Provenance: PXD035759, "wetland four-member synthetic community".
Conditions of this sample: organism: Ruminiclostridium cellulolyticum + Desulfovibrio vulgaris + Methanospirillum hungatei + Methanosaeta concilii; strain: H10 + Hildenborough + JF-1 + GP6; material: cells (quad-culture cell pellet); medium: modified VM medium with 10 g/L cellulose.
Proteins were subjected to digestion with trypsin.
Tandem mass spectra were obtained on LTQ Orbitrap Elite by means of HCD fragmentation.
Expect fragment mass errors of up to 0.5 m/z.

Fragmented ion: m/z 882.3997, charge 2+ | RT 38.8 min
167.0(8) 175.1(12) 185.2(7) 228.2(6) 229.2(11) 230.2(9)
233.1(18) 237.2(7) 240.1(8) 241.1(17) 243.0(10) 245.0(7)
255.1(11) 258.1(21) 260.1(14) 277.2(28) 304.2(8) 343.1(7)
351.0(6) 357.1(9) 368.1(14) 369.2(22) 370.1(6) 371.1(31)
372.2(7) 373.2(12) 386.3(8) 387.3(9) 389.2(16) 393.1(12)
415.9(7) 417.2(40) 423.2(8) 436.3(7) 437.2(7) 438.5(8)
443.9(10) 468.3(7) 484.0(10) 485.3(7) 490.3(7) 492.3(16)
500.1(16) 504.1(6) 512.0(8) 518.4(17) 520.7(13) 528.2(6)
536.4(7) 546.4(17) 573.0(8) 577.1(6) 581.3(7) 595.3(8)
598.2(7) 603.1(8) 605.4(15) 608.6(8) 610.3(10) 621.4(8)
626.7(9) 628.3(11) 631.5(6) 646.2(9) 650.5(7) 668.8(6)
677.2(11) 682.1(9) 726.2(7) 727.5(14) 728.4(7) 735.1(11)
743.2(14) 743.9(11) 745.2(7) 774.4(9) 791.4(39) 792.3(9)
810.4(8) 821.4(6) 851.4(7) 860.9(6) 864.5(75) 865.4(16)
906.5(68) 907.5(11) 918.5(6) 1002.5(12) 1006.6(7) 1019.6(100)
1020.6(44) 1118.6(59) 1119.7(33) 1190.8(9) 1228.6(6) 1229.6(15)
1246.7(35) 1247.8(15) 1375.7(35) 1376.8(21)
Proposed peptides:
* EMQEQVLDNMELER, 0.95
Modified residues: none | Chemical formula: C71H118N20O28S2 | Theoretical neutral mass: 1762.7866 Da | Error: -1.0 ppm | Bond coverage: 10 of 13 | Protein match: Elongation factor 4 (lepA, B8I3E6) | Taxon: Ruminiclostridium cellulolyticum | Observed mass: 1762.785 Da
Peak assignments: 175.1 (y1 +R); 304.2 (y2 +E); 417.2 (y3 +L); 546.4 (y4 +E); 791.4 (y6 +NM); 906.5 (y7 +D); 1019.6 (y8 +L); 1118.6 (y9 +V); 1246.7 (y10 +Q); 1375.7 (y11 +E); 389.2 (b3 +EMQ); 518.4 (b4 +E); 646.2 (b5 +Q); 774.4 (y6-NH3); 1002.5 (y8-NH3); 1228.6 (y10-H2O); 1229.6 (y10-NH3); 371.1 (b3-H2O); 628.3 (b5-H2O); 233.1 (a2); 490.3 (a4); 792.3 (y6 isotope); 907.5 (y7 isotope); 1020.6 (y8 isotope); 1119.7 (y9 isotope); 1247.8 (y10 isotope); 1376.8 (y11 isotope)